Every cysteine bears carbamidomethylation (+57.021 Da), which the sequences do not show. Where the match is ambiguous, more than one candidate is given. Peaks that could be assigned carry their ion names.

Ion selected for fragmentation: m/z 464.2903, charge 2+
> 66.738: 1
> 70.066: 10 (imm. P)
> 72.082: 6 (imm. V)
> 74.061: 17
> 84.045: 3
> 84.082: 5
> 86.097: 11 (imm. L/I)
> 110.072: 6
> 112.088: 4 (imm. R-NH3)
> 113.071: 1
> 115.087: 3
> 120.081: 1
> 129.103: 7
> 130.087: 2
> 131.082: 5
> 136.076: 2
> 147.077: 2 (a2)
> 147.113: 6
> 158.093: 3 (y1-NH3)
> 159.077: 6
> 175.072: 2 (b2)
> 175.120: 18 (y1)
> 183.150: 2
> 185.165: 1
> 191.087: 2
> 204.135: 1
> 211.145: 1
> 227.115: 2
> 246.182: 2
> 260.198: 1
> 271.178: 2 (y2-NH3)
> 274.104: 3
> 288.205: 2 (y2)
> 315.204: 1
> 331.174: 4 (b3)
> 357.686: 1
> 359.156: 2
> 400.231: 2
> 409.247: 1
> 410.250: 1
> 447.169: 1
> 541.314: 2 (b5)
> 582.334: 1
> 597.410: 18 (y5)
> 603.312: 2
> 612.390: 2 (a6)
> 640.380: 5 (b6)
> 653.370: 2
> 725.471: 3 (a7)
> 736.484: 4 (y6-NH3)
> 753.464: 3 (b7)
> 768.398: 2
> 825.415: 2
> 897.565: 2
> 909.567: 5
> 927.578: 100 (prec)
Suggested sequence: SSRPLVLR
Assignment confidence: very high
PTMs: none; Calculated monoisotopic mass: 926.5661 Da; Precursor mass error: -0.1 ppm; Intensity explained: 65%; Bonds covered: 5 of 7; Source protein: Glycogen branching enzyme (SRIMR7_29830, A0ABY3Z8A4); Organism: Streptomyces rimosus; Stretches of unproven order: P4-L5

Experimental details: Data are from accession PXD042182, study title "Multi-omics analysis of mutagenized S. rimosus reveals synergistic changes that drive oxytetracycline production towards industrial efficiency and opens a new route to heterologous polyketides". Organism of origin: Streptomyces rimosus subsp. rimosus. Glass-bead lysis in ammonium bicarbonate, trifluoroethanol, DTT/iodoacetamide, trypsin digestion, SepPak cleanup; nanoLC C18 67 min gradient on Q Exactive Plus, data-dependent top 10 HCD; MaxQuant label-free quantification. Recorded for this sample: material: cells. Proteins were digested with trypsin. Peaks come from MaxQuant's processed lists, in which most multiply charged fragments are given as 1+.